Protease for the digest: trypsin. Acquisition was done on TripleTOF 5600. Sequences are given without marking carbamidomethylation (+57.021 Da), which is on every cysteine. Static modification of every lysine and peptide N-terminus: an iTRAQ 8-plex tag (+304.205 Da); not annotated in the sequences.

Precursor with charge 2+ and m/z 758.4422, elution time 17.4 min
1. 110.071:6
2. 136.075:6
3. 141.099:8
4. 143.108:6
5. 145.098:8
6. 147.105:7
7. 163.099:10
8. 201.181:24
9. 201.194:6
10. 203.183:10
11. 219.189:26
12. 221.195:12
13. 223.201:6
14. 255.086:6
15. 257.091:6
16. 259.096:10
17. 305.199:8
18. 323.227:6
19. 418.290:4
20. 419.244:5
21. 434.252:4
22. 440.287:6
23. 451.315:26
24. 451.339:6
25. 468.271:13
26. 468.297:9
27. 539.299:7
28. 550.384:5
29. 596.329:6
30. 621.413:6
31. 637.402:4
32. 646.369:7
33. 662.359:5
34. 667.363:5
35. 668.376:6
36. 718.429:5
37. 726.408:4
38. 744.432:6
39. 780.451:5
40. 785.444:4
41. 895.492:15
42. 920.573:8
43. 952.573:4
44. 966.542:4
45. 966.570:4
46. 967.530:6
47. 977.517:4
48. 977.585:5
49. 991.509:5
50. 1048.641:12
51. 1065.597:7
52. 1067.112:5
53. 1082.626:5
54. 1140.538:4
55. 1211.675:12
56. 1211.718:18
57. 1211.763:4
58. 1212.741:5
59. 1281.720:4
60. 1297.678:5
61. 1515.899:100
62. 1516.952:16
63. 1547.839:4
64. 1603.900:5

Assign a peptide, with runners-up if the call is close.
YAGAIDAVK
Est. probability: 0.99
Competing matches: none

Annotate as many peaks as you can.
1515.899 (p), 451.315 (y1), 895.492 (b6), 468.271 (b1), 1048.641 (y8), 920.573 (y6), 1065.597 (b8), 440.287 (a1), 136.075 (Y immonium), 621.413 (y3), 596.329 (b3), 977.585 (y7), 780.451 (b5), 667.363 (b4), 550.384 (y2), 718.429 (y4-H2O)

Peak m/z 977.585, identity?
The peak at m/z 977.585 belongs to y7, i.e. the last 7 residues (GAIDAVK), charge 1+.

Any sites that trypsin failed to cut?
Zero missed sites.